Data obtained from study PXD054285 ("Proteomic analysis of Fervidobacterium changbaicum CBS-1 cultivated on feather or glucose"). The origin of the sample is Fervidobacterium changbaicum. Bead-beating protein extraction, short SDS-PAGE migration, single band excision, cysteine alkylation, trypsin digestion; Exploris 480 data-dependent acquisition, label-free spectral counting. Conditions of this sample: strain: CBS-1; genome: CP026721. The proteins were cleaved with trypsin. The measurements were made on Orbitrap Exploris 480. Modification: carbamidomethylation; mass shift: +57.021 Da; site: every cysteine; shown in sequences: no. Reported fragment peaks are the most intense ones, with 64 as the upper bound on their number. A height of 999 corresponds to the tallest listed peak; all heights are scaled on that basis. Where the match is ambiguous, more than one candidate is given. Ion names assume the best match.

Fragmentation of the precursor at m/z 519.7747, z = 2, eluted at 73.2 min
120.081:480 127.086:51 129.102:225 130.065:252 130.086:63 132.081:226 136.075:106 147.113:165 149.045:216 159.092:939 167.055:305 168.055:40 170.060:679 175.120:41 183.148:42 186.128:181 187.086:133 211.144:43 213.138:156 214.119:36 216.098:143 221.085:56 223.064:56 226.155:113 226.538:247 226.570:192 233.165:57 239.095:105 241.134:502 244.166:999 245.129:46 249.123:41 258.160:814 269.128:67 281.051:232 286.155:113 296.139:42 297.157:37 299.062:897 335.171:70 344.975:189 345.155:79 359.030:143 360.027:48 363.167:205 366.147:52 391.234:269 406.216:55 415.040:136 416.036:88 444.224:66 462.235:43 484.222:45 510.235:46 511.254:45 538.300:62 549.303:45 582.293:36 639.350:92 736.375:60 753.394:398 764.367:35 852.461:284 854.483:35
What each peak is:
120.081,imm. F
129.102,y1-18
130.086,y1-17
147.113,y1
159.092,imm. W
214.119,int VN
216.098,int NT
226.155,y2-18
244.166,y2
245.129,int FP
249.123,int TF
258.160,a2
286.155,b2
345.155,int NTF-18
363.167,int NTF
391.234,y3
462.235,int VNTF
484.222,b4-17
510.235,int NTFF
538.300,y4
639.350,y5
753.394,y6
852.461,y7
Best candidate: WVNTFFPK (firm)
PTMs: none
Calculated mass: 1037.5335 Da
Mass error: +1.3 ppm
Bonds covered: 7 of 7
Source protein: CBS domain-containing protein (CBS1_05040, A0ABX5QRR9)